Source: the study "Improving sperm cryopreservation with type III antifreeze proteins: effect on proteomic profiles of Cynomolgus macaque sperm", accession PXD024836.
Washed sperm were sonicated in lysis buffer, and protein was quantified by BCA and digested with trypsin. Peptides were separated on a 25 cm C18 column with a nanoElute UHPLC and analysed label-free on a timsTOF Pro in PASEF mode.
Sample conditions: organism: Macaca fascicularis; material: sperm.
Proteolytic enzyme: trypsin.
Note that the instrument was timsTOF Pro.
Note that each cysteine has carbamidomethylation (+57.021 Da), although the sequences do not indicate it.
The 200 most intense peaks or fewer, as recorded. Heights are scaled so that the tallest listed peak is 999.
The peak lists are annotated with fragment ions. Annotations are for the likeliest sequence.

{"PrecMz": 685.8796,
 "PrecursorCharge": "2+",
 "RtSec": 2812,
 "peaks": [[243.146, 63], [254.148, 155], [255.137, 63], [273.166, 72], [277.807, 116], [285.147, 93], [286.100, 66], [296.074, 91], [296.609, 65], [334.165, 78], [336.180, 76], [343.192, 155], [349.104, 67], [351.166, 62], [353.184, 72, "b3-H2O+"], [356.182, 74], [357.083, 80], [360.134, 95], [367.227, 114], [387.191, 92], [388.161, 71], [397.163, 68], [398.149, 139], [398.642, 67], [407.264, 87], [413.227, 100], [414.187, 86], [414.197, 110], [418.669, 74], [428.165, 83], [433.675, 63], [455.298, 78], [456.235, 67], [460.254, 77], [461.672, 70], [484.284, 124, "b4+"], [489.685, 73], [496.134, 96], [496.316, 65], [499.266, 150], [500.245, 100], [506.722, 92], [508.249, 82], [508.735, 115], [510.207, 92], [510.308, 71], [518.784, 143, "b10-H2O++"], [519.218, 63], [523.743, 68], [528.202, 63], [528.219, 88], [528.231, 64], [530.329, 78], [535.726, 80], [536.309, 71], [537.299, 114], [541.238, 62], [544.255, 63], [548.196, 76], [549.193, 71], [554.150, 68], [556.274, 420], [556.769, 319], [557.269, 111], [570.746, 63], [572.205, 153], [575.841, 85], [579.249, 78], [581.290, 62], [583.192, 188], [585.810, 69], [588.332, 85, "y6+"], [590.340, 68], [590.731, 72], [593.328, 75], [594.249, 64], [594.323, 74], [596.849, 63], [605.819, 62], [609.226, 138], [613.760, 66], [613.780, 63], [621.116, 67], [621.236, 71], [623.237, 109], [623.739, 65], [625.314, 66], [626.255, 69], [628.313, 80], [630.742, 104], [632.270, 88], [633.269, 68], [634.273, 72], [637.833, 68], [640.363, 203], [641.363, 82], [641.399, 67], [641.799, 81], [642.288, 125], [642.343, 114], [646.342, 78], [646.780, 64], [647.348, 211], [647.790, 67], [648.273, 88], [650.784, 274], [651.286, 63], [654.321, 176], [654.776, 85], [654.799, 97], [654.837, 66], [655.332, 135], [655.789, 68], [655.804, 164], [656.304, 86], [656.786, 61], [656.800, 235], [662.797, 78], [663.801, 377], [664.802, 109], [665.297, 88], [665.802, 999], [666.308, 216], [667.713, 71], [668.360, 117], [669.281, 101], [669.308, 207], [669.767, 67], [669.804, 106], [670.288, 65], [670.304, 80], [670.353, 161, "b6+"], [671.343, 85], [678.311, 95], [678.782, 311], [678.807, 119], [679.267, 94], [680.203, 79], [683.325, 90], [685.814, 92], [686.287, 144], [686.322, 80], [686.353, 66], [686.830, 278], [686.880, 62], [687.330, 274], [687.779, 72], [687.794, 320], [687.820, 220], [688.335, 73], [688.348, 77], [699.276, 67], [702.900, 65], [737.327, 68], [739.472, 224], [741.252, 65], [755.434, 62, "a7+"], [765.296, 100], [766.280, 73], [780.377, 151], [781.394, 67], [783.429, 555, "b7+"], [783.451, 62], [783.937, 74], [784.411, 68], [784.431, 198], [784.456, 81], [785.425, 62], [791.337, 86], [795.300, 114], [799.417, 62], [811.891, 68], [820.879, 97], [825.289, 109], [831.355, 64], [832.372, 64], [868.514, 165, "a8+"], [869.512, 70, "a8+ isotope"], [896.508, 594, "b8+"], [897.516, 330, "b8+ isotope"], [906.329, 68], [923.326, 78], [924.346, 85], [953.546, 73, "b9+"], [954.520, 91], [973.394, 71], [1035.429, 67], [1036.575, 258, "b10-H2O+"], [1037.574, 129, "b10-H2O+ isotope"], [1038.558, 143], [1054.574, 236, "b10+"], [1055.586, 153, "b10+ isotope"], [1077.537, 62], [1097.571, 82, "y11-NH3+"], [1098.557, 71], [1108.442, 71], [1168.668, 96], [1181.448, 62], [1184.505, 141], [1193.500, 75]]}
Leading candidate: KQNLGELIGTLNA [likely, 70%]
Observed mass: 1369.745 Da